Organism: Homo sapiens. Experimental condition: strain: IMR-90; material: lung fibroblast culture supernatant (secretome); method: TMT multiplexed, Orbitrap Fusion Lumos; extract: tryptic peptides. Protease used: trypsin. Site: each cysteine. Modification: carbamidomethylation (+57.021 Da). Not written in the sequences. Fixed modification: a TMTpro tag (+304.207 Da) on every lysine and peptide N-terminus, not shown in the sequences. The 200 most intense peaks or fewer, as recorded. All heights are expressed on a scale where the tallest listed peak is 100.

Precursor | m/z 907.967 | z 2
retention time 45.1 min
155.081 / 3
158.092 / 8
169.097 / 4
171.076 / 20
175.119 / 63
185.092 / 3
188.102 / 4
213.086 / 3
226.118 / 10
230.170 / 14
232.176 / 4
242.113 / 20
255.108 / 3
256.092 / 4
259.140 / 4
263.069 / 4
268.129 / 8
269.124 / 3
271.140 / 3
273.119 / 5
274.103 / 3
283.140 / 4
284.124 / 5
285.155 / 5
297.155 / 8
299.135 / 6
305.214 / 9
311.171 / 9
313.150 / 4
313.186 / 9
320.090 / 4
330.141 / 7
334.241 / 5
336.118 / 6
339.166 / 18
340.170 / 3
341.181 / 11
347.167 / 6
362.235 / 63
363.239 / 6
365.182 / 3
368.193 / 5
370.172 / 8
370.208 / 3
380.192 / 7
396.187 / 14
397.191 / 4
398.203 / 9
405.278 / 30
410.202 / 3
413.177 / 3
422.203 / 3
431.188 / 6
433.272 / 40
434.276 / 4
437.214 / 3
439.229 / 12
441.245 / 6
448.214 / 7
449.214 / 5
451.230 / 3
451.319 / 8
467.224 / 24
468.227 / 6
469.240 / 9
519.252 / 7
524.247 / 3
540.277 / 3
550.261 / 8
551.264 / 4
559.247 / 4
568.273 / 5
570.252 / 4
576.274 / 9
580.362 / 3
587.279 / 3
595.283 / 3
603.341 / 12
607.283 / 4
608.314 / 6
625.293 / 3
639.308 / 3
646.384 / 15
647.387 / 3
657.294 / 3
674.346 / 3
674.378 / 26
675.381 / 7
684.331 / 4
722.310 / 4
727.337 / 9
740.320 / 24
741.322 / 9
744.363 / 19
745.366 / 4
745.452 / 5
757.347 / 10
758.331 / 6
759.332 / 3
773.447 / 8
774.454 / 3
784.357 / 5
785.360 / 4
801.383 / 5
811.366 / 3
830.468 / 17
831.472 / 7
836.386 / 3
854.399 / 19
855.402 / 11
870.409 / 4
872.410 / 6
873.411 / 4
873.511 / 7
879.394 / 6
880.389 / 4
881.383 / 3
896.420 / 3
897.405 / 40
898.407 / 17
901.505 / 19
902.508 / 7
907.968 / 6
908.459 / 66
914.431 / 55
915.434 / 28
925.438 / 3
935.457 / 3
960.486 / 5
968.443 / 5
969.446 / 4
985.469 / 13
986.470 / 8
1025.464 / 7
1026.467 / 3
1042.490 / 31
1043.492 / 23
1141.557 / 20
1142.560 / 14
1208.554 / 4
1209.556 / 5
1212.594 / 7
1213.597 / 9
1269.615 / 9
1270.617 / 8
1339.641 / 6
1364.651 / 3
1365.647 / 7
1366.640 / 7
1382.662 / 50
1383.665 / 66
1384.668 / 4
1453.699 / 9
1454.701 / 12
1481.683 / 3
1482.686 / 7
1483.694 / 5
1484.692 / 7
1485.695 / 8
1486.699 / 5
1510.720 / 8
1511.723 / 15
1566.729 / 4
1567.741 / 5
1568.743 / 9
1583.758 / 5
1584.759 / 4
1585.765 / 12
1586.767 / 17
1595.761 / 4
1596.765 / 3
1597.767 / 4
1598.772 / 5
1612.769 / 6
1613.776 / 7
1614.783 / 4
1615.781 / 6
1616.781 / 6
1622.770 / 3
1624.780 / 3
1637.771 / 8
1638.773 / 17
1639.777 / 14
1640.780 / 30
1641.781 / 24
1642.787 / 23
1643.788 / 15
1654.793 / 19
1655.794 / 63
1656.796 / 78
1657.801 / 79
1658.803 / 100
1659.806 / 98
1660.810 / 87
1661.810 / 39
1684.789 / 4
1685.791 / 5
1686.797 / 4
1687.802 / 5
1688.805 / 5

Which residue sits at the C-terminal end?
R = arginine.

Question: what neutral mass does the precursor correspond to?
1813.919 Da; that is (m/z − 1.00728) times 2.

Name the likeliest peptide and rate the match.
1. GAP[+15.9949]GAVGAP[+15.9949]GPAGATGDR [90%]

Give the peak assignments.
internal-GP at 155.081; y1-17 at 158.092; internal-PA at 169.097; internal-P[+15.9949]G at 171.076; y1 at 175.119; internal-AP[+15.9949] at 185.092; internal-GPA at 226.118; internal-AP[+15.9949]G at 242.113; internal-TGD-18 at 256.092; internal-P[+15.9949]GP at 268.129; y2-17 at 273.119; internal-TGD at 274.103; internal-GPAG at 283.140; internal-GAVG at 285.155; internal-PAGA at 297.155; internal-GAP[+15.9949]G at 299.135; whole tag at 305.214; internal-AP[+15.9949]GA at 313.150; y3-17 at 330.141; a1 at 334.241; internal-AP[+15.9949]GP at 339.166; internal-AP[+15.9949]GP isotope at 340.170; internal-P[+15.9949]GAV at 341.181; y3 at 347.167; b1 at 362.235; b1 isotope at 363.239; internal-P[+15.9949]GPAG at 396.187; internal-P[+15.9949]GPAG isotope at 397.191; internal-P[+15.9949]GAVG at 398.203; a2 at 405.278; y4-17 at 431.188; b2 at 433.272; b2 isotope at 434.276; y4 at 448.214; internal-P[+15.9949]GPAGA at 467.224; internal-P[+15.9949]GPAGA isotope at 468.227; internal-P[+15.9949]GAVGA at 469.240; y5 at 519.252; y6-17 at 559.247; y6 at 576.274; b4 at 603.341; a5 at 646.384; a5 isotope at 647.387; b5 at 674.378; b5 isotope at 675.381; y8-17 at 727.337; y8 at 744.363; y8 isotope at 745.366; a6 at 745.452; b6 at 773.447; b6 isotope at 774.454; y9-17 at 784.357; y9-17 isotope at 785.360; y9 at 801.383; b7 at 830.468; b7 isotope at 831.472; a8 at 873.511; y10-18 at 896.420; y10-17 at 897.405; y10-17 isotope at 898.407; b8 at 901.505; b8 isotope at 902.508; p^2 at 907.968; y10 at 914.431; y10 isotope at 915.434; y11-17 at 968.443; y11-17 isotope at 969.446; y11 at 985.469; y11 isotope at 986.470; y12-17 at 1025.464; y12-17 isotope at 1026.467; y12 at 1042.490; y12 isotope at 1043.492; y13 at 1141.557; y13 isotope at 1142.560; y14 at 1212.594; y14 isotope at 1213.597; y15 at 1269.615; y15 isotope at 1270.617; y16-18 at 1364.651; y16-17 at 1365.647; y16-17 isotope at 1366.640; y16 at 1382.662; y16 isotope at 1383.665; y16 2nd isotope at 1384.668; y17 at 1453.699; y17 isotope at 1454.701

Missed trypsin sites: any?
No missed sites.